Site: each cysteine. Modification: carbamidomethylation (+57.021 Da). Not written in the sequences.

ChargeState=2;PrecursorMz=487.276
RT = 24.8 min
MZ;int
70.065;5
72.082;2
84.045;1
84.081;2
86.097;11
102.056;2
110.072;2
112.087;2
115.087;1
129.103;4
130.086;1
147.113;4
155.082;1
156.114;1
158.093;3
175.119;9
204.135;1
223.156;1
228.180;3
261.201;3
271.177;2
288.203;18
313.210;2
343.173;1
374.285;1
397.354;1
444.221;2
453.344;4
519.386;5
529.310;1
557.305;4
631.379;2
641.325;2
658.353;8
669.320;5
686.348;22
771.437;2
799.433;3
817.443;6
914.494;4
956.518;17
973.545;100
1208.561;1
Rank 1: RGETIELR
How sure: 50%
Other contenders: RGETIEIR (50%)
Mass alone cannot separate the I and L versions.
Observed mass: 972.537 Da
Labelled peaks (first sequence): {"973.545": "precursor", "686.348": "b6", "288.203": "y2", "86.097": "L/I immonium", "175.119": "y1", "658.353": "a6", "817.443": "y7", "669.320": "b6-NH3", "557.305": "b5", "158.093": "y1-NH3", "799.433": "b7", "771.437": "a7", "102.056": "E immonium", "271.177": "y2-NH3", "631.379": "y5", "112.087": "R-NH3 immonium", "444.221": "b4", "343.173": "b3", "529.310": "a5", "84.045": "E-H2O immonium"}

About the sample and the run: Sample details: organism: Treponema phagedenis; material: cell pellet. Digestion enzyme: trypsin. For these measurements the instrument was Q Exactive.